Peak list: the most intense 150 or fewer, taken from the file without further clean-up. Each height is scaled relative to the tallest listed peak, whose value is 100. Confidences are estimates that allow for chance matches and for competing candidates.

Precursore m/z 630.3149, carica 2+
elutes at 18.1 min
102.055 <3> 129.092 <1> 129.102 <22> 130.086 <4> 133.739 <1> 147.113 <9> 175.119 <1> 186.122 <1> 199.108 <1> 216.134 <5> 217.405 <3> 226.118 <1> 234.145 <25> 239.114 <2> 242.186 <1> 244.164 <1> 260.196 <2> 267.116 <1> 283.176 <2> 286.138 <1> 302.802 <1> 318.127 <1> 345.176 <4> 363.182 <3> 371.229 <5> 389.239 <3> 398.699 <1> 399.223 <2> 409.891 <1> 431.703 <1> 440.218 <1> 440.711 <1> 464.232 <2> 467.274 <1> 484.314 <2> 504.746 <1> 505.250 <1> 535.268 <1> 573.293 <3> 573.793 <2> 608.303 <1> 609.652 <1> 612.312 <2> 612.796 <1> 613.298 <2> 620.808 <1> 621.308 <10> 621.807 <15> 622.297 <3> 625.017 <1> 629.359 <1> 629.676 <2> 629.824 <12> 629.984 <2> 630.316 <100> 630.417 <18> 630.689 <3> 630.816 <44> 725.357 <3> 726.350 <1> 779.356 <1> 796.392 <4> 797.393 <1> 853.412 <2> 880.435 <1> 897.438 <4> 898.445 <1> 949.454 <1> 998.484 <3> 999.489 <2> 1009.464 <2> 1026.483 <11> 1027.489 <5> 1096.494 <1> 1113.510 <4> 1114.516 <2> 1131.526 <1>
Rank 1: NPVREEATESK
Chance of being right: 0.99
Formula: C51H86N16O21
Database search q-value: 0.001
From protein: U2 snRNP-associated SURP motif-containing protein (U2surp, Q6NV83)
Taxon: Mus musculus
Measured neutral mass: 1258.615 Da
Assigned peaks:
m/z 147.11: y1
m/z 234.15: y2
m/z 363.18: y3
m/z 464.23: y4
m/z 535.27: y5
m/z 949.45: y8
m/z 573.29: y10²⁺
m/z 467.27: b4
m/z 725.36: b6
m/z 796.39: b7
m/z 398.70: b7²⁺
m/z 897.44: b8
m/z 1026.48: b9
m/z 1113.51: b10
m/z 129.10: y1-H2O
m/z 130.09: y1-NH3
m/z 216.13: y2-H2O
m/z 345.18: y3-H2O
m/z 779.36: b7-NH3
m/z 440.22: b8-H2O²⁺
m/z 440.71: b8-NH3²⁺
m/z 1009.46: b9-NH3
m/z 504.75: b9-H2O²⁺
m/z 1096.49: b10-NH3
m/z 283.18: a3
m/z 998.48: a9
m/z 621.31: precursor-H2O²⁺
m/z 621.81: precursor-NH3²⁺
m/z 630.32: precursor²⁺
m/z 318.13: internal TES
m/z 102.06: imm(E)
m/z 505.25: b9-H2O²⁺ M+1
m/z 573.79: y10²⁺ M+1
m/z 630.82: precursor²⁺ M+1
m/z 797.39: b7 M+1
m/z 898.45: b8 M+1
m/z 999.49: a9 M+1
m/z 1027.49: b9 M+1
m/z 1114.52: b10 M+1

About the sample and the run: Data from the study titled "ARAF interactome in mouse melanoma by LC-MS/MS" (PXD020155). The sample was taken from Mus musculus. Proteins were cut into peptides with trypsin. The measurements used Q Exactive HF-X as the mass spectrometer and HCD for fragmentation.